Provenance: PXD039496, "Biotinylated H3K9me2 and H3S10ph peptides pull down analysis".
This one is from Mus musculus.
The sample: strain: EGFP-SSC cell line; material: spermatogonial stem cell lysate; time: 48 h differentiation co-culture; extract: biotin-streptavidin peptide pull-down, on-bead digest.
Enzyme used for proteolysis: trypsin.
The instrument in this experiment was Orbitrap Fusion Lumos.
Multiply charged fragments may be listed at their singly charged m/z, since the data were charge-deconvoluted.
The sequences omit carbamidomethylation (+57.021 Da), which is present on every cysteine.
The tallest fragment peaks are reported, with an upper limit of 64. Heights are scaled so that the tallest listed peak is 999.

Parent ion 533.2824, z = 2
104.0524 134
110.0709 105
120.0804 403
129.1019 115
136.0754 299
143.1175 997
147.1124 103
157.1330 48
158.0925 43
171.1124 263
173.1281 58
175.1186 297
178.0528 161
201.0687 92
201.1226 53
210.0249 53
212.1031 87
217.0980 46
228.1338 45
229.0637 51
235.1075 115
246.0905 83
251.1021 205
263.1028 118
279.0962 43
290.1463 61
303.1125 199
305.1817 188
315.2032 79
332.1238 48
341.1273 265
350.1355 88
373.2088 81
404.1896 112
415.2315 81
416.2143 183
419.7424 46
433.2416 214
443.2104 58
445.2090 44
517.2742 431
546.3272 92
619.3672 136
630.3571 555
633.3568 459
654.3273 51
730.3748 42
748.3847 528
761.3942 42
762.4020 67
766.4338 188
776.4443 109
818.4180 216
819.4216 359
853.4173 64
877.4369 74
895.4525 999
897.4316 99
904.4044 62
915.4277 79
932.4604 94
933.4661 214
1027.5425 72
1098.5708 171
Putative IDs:
#1 AVFDSIQSAK [almost certain]
Modified residues: none
Chemical formula: C47H76N12O16
Monoisotopic mass: 1064.5502 Da
Precursor mass error: +0.0 ppm
Backbone bonds with an ion: 7 of 9
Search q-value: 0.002
Protein match: Lupus La protein homolog (Ssb, P32067)
Taxon: Mus musculus
Peptide ends: one end was not made by the enzyme
Stretches of unproven order: A1-V2, S8-A9
Peak annotations: [(120.0804, "Imm-F"), (129.1019, "y1-H2O"), (143.1175, "a2"), (147.1124, "y1"), (171.1124, "b2"), (201.1226, "y2-NH3"), (235.1075, "internal FD-CO"), (263.1028, "internal FD"), (305.1817, "y3"), (332.1238, "internal FDS-H2O"), (350.1355, "internal FDS"), (415.2315, "y4-H2O"), (416.2143, "y4-NH3"), (433.2416, "y4"), (546.3272, "y5"), (633.3568, "y6"), (730.3748, "y7-H2O"), (748.3847, "y7"), (877.4369, "y8-H2O"), (895.4525, "y8")]